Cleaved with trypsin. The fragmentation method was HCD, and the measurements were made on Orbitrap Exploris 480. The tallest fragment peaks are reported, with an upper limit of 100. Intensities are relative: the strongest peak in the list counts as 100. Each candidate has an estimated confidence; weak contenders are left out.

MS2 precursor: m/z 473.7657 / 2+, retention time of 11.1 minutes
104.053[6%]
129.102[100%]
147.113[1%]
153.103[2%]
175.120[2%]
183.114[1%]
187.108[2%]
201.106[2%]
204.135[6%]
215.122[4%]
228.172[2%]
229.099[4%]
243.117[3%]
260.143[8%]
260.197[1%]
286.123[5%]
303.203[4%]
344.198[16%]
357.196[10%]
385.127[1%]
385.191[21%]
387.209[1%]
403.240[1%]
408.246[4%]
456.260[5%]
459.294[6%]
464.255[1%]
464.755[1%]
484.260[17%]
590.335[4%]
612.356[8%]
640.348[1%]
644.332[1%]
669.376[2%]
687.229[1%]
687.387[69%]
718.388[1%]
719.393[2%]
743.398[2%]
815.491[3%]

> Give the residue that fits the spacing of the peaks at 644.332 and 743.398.
A gap of 99.066 fits valine (V), residue mass 99.068.

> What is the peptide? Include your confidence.
1. MKPMGVVKG	99%

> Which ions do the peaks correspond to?
ion	m/z
immonium M	104.053
y2-NH3	187.108
internal PM-CO	201.106
y2	204.135
internal VK	228.172
internal PM	229.099
b2-NH3	243.117
b2	260.143
internal PMG	286.123
y3	303.203
y7 2+	344.198
b3	357.196
internal PMGV	385.191
internal MGVV	387.209
y8 2+	408.246
y5	459.294
precursor-H2O 2+	464.755
internal PMGVV	484.260
y6	590.335
internal PMGVVK	612.356
b6	644.332
y7	687.387
b7	743.398

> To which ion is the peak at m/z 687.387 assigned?
What appears at m/z 687.387 is y7, namely the last 7 residues (PMGVVKG), charge 1+.

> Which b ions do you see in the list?
b2, b3, b6 and b7.

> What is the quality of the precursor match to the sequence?
The m/z calculates to 473.7643, so the error is +3.0 ppm.